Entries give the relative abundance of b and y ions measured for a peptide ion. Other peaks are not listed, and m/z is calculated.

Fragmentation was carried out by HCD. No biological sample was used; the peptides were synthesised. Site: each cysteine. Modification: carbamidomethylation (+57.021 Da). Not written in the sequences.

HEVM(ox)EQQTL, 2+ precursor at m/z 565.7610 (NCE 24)
500.214/100 <b8++>
898.372/53 <b7>
233.150/48 <y2>
770.314/34 <b6>
449.690/31 <b7++>
385.661/18 <b6++>
642.255/15 <b5>
513.213/12 <b4>
132.102/9 <y1>
999.420/9 <b8>
361.208/8 <y3>
267.109/4 <b2>
366.177/4 <b3>
321.631/2 <b5++>
489.267/2 <y4>
765.345/1 <y6>

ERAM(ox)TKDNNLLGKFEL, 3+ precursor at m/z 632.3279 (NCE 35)
593.329/100 <y5>
706.413/75 <y6>
132.102/67 <y1>
481.722/64 <b8++>
538.743/56 <b9++>
605.271/51 <b5>
595.285/46 <b10++>
504.223/44 <b4>
424.700/39 <b7++>
536.308/39 <y4>
286.151/31 <b2>
408.213/25 <y3>
651.827/23 <b11++>
680.338/21 <b12++>
744.385/21 <b13++>
848.393/21 <b7>
261.145/18 <y2>
357.188/18 <b3>
733.366/16 <b6>
819.497/16 <y7>
817.920/8 <b14++>
962.436/8 <b8>
882.441/7 <b15++>
1189.563/7 <b10>
645.856/5 <y11++>
1047.583/5 <y9>
1076.479/5 <b9>
1302.647/5 <b11>

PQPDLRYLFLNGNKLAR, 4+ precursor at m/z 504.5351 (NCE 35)
597.341/100 <y15+++>
526.647/91 <y13+++>
226.119/87 <b2>
175.119/47 <y1>
359.240/45 <y3>
772.442/43 <y7>
658.399/33 <y6>
246.156/19 <y2>
487.335/18 <y4>
386.725/15 <y7++>
443.267/13 <y8++>
601.378/12 <y5>
789.467/12 <y13++>
885.526/12 <y8>
329.703/11 <y6++>
438.198/9 <b4>
492.269/9 <b8++>
565.803/8 <b9++>
707.383/7 <b6>
846.981/7 <y14++>
516.801/6 <y9++>
573.343/6 <y10++>
622.345/5 <b10++>
244.171/4 <y4++>
301.193/4 <y5++>
323.171/4 <b3>
1032.595/4 <y9>
654.875/3 <y11++>

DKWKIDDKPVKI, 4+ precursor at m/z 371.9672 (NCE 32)
260.197/100 <y2>
228.663/78 <y4++>
456.318/61 <y4>
244.129/51 <b2>
132.102/31 <y1>
430.208/31 <b3>
359.265/25 <y3>
407.737/25 <y7++>
350.224/23 <y6++>
393.711/19 <b6++>
814.467/12 <y7>
336.197/11 <b5++>
292.710/9 <y5++>
464.279/9 <y8++>
786.414/9 <b6>
558.303/8 <b4>
451.224/7 <b7++>
414.580/6 <y10+++>
451.922/6 <b11+++>
584.413/5 <y5>
279.655/4 <b4++>
515.272/4 <b8++>
528.327/4 <y9++>
671.388/4 <b5>
699.440/3 <y6>
613.332/2 <b10++>
901.441/2 <b7>
343.850/1 <b8+++>
352.553/1 <y9+++>

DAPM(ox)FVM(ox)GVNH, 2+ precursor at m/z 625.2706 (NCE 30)
532.239/100 <y9++>
819.382/14 <y7>
156.077/10 <y1>
270.120/8 <y2>
573.245/8 <y5>
672.313/8 <y6>
426.210/6 <y4>
966.417/4 <y8>
187.071/3 <b2>
1063.470/3 <y9>
284.124/2 <b3>
369.188/2 <y3>
483.712/2 <y8++>
431.159/1 <b4>

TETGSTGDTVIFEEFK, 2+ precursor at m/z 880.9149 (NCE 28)
231.098/100 <b2>
699.335/70 <y5>
1184.583/62 <y10>
812.419/51 <y6>
1285.631/42 <y11>
1429.685/36 <y13>
1530.732/33 <y14>
552.266/29 <y4>
294.181/28 <y2>
1012.535/25 <y8>
332.145/24 <b3>
765.870/23 <y14++>
1372.663/20 <y12>
911.487/19 <y7>
1127.562/19 <y9>
423.224/17 <y3>
389.167/11 <b4>
147.113/9 <y1>
476.199/8 <b5>
749.295/4 <b8>
1062.495/4 <b11>
686.835/3 <y12++>
830.391/3 <y15++>
949.411/3 <b10>
577.246/2 <b6>
643.319/2 <y11++>
715.346/1 <y13++>